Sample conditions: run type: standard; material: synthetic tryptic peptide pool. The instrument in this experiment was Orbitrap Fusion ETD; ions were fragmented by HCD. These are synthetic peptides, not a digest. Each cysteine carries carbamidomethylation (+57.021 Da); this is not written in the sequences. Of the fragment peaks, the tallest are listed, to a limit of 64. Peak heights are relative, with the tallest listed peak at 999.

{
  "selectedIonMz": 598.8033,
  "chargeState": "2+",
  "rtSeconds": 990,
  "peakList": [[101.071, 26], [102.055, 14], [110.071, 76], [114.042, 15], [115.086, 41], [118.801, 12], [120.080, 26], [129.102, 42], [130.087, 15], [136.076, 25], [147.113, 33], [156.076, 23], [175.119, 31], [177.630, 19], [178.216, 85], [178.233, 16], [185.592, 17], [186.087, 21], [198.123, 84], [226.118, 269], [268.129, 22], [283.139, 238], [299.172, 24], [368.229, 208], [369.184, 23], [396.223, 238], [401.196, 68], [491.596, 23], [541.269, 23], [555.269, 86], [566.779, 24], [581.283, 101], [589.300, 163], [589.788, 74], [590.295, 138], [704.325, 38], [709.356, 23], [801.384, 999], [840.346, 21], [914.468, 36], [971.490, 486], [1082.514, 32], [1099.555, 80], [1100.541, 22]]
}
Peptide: PQGLPDQQASR (99%)
Mass error: -2.1 ppm
Bond coverage: 7 of 10
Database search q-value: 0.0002
Order not shown by the fragments: Q7-S10
Ions assigned:
- immonium Q, 101.071
- y_1+, 175.119
- int(QG), 186.087
- a_2+, 198.123
- b_2+, 226.118
- b_3+, 283.139
- int(QGL), 299.172
- a_4+, 368.229
- b_4+, 396.223
- y_7++, 401.196
- y_10-H2O++, 541.269
- y_5+, 589.300
- p-NH3++, 590.295
- y_6+, 704.325
- y_7+, 801.384
- y_8+, 914.468
- y_9+, 971.490
- y_10-NH3+, 1082.514
- y_10+, 1099.555
- y_10+ isotope, 1100.541